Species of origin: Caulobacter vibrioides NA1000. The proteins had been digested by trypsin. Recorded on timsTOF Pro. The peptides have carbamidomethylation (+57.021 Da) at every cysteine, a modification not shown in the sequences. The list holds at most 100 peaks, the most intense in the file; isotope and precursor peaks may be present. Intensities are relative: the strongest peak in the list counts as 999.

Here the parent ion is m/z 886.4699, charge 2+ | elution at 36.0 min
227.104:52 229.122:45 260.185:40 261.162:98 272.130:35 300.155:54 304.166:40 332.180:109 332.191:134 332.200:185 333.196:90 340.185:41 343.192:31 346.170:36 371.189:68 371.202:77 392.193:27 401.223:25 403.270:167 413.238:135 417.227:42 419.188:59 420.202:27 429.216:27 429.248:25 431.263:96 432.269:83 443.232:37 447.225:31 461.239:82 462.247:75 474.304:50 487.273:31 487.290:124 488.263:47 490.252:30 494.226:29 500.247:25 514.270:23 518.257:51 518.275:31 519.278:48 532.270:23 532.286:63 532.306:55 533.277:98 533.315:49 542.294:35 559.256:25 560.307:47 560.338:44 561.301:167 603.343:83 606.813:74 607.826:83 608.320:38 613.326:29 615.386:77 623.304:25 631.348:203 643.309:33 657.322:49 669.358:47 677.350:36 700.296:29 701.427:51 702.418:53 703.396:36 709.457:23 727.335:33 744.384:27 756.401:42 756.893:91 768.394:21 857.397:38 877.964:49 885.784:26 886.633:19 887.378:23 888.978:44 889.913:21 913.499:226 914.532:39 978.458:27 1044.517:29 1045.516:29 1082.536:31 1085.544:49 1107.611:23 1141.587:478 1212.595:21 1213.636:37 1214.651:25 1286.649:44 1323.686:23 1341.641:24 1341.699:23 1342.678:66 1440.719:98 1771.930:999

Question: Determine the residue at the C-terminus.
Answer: K (lysine).

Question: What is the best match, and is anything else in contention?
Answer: LFAVEAPMPDSKPELK
How sure: very strong

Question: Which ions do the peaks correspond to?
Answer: y_6 = 701.427; y_8 = 913.499; y_10 = 1141.587; y_11++ = 606.813; y_12 = 1341.699; y_13 = 1440.719; y_14++ = 756.401; b_2 = 261.162; b_3 = 332.200; b_4 = 431.263; b_5 = 560.307; b_6 = 631.348; b_12 = 1286.649; y_9-NH3++ = 514.270; y_12-H2O = 1323.686; b_5-H2O = 542.294; b_6-H2O = 613.326; a_4 = 403.270; prec-NH3++ = 877.964; prec = 1771.930; int(AVE) = 300.155; int(PEL) = 340.185; int(FAVE) = 447.225

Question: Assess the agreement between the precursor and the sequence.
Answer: Theoretical m/z 886.4686; mass error +1.5 ppm.

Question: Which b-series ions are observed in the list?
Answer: b2, b3, b4, b5, b6 and b12.

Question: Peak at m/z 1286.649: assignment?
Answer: The ion observed at m/z 1286.649 is b_12. It represents the first 12 residues (LFAVEAPMPDSK), charge 1+.